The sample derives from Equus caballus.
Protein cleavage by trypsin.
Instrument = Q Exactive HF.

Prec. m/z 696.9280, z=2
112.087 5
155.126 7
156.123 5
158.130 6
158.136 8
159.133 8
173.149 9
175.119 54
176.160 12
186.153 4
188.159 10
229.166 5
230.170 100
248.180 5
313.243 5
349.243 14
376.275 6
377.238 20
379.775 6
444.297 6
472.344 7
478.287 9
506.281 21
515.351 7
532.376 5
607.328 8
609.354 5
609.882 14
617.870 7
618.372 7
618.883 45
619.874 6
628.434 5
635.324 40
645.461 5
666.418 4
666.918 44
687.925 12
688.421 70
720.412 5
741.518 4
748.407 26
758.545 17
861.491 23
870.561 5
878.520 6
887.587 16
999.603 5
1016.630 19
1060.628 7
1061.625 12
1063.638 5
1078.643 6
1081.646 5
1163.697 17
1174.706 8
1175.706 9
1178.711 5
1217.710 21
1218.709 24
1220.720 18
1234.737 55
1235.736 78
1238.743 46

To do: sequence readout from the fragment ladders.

Precursor record: m/z 696.9280 | charge 2+ | neutral mass 1391.841 Da.

From the C-terminus, the y series, with water plus one proton (19.018) as its origin:
y1 175.119: +156.101 = R
y2 532.376: +357.257 = K(+229.16)
y3 645.461: +113.085 = L/I
y4 758.545: +113.084 = L/I
y5 887.587: +129.042 = E
y6 1016.630: +129.043 = E
Intact peptide (MH+) less the final y ion: 376.22 = F with the terminal +229.16

Beginning at a proton (1.007), read the b ions from the N-terminus:
b1 377.238: +376.231 = F with the terminal +229.16
b2 506.281: +129.043 = E
b3 635.324: +129.043 = E
b4 748.407: +113.083 = L/I
b5 861.491: +113.084 = L/I
Going from the last b ion to the whole peptide (MH+ minus water): 513.35 = possibly K(+229.16) + R

Spectrum assigned to [TMT6plex]-FEEILK[TMT6plex]R (calc. 1391.854 Da). The steps do not tell L from I, so the letters chosen there are not shown by the ladders.

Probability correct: 0.99
Ion assignments: imm(R-NH3) (112.09), y1 (175.12), tag ion (230.17), a1 (349.24), b1 (377.24), y4²⁺ (379.78), y5²⁺ (444.30), a2 (478.29), b2 (506.28), y2-NH3 (515.35), y2 (532.38), a3 (607.33), b6²⁺ (609.88), y3-NH3 (628.43), b3 (635.32), y3 (645.46), parent-H2O²⁺ (687.93), parent-NH3²⁺ (688.42), a4 (720.41), y4-NH3 (741.52), b4 (748.41), y4 (758.55), b5 (861.49), y5-NH3 (870.56), y5 (887.59), y6-NH3 (999.60), y6 (1016.63)